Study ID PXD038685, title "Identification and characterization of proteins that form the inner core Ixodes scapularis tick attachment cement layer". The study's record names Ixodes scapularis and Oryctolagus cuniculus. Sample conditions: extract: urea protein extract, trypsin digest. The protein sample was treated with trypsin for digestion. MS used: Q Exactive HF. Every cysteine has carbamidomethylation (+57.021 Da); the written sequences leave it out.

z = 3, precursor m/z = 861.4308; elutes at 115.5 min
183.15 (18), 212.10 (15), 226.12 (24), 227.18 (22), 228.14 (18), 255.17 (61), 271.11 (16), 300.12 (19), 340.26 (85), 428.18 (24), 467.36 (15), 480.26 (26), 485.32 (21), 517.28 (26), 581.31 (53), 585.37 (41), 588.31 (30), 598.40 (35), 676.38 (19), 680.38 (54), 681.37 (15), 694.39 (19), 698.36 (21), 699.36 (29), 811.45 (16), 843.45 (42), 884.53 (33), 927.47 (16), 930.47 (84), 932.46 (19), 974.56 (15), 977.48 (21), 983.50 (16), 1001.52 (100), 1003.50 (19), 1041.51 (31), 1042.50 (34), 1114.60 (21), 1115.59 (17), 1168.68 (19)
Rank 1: YIGHNIIDDPSDQLASYVTSAFR (high, 90%)
Monoisotopic mass: 2581.2449 Da | Mass error: +9.9 ppm | Intensity explained: 42% | Bonds covered: 10 of 22
Peak identities:
* 480.26 = y4
* 581.31 = y5
* 680.38 = y6
* 843.45 = y7
* 930.47 = y8
* 1001.52 = y9
* 1114.60 = y10
* 698.36 = b6
* 811.45 = b7
* 1041.51 = b9
* 983.50 = y9-H2O
* 300.12 = internal-DPS
* 428.18 = internal-PSDQ